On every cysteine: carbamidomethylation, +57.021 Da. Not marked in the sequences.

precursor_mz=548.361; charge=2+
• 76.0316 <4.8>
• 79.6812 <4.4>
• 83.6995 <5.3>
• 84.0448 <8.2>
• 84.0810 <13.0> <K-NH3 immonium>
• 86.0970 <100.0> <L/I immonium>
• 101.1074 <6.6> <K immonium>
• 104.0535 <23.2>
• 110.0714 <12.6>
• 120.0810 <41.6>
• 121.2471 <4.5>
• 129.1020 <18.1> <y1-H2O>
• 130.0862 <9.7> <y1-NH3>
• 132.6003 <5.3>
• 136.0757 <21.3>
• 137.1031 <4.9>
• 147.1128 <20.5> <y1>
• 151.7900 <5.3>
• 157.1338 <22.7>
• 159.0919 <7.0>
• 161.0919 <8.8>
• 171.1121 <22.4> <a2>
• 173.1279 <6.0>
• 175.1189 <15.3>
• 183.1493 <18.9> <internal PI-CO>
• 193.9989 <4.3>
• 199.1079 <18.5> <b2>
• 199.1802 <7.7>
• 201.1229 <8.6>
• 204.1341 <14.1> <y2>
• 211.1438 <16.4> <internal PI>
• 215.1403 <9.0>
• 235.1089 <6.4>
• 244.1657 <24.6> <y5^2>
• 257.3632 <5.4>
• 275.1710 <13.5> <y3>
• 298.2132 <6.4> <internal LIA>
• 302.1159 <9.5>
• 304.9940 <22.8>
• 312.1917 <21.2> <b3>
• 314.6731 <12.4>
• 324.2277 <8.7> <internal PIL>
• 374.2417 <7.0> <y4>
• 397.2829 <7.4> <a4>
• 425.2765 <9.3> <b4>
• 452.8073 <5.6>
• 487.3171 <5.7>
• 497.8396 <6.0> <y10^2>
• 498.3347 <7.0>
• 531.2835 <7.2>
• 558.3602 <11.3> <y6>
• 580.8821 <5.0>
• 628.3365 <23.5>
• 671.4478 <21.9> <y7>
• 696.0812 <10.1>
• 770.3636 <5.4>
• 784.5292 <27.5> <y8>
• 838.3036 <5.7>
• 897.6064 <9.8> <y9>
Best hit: TPILIALVAGK [99%]
Mods: none; Elemental formula: C52H94N12O13; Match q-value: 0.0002

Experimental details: Proteins were subjected to digestion with trypsin. The measurements used Q Exactive HF-X as the mass spectrometer and HCD for fragmentation.